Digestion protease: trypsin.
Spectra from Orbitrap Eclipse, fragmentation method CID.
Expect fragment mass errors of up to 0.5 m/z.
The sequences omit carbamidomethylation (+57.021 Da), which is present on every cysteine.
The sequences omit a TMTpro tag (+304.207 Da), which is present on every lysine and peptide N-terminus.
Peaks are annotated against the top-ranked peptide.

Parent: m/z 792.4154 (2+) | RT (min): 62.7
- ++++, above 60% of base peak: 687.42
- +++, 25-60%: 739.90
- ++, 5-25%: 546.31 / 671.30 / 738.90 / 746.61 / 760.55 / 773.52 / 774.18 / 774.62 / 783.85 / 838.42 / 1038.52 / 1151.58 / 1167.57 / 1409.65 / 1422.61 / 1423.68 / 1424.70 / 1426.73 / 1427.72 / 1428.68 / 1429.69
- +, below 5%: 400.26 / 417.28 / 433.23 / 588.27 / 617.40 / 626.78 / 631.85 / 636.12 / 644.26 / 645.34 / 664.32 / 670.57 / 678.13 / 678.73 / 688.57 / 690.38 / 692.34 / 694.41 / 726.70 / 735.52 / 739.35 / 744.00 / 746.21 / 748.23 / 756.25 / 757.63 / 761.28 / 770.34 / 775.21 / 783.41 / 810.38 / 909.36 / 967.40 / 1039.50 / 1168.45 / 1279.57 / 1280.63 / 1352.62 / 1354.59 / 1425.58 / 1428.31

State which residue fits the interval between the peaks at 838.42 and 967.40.
That is a gap of 128.98, so it matches glutamate (E) (residue mass 129.04).

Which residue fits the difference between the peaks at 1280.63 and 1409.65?
The gap is 129.02, which matches glutamate (E), residue mass 129.04.

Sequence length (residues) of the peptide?
Length: 10 residues.

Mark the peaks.
417.28 (y(3)); 838.42 (y(6)); 967.40 (y(7)); 1151.58 (y(9)); 433.23 (b(1)); 617.40 (b(3)); 1167.57 (b(7)); 1280.63 (b(8)); 1409.65 (b(9)); 1038.52 (y(8) or b(6)); 783.41 (precursor-H2O^2); 1168.45 (b(7) 13C)

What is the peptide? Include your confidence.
{"QLAEYEEIER": 0.99}

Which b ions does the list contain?
b1, b3, b7, b8 and b9.

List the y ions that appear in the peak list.
y3, y6, y7 and y9.